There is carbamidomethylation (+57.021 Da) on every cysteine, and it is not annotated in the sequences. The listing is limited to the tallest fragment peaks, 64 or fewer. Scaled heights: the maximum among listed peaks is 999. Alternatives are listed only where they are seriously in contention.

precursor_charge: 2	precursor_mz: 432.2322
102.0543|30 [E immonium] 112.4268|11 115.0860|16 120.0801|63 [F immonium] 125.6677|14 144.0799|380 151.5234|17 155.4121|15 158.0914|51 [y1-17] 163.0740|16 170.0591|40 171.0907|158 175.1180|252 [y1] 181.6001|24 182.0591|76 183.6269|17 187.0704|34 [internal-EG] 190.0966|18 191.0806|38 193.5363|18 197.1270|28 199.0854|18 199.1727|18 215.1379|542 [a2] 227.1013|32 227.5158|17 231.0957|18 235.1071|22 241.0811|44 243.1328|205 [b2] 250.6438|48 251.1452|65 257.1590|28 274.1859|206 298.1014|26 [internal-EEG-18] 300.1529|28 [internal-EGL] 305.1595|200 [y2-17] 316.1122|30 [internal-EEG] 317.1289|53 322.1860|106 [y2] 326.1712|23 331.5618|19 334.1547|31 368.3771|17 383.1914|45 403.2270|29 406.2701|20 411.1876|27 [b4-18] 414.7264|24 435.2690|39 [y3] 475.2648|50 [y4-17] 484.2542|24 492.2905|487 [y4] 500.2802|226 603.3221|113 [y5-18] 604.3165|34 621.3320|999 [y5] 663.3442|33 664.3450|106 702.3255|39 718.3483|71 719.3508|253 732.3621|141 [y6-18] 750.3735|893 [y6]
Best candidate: IEEGLFR, fairly confident, 95%
Molecular formula: C39H62N10O12
Calculated mass: 862.4549 Da
Matched intensity: 64%
Bonds covered: 6 of 6
Observed mass: 862.450 Da
Order not fixed by the main ion series: none

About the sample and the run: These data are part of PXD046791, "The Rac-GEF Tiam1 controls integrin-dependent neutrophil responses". Organism(s): Mus musculus. Experimental condition: material: neutrophils; treatment: fMLP; bait GST-Rac1-G15A; extract: GST-Rac1-G15A pull-down, high-pH reversed-phase fractions. Digestion was done with trypsin. Instrument: Orbitrap Fusion Lumos; fragmentation: HCD.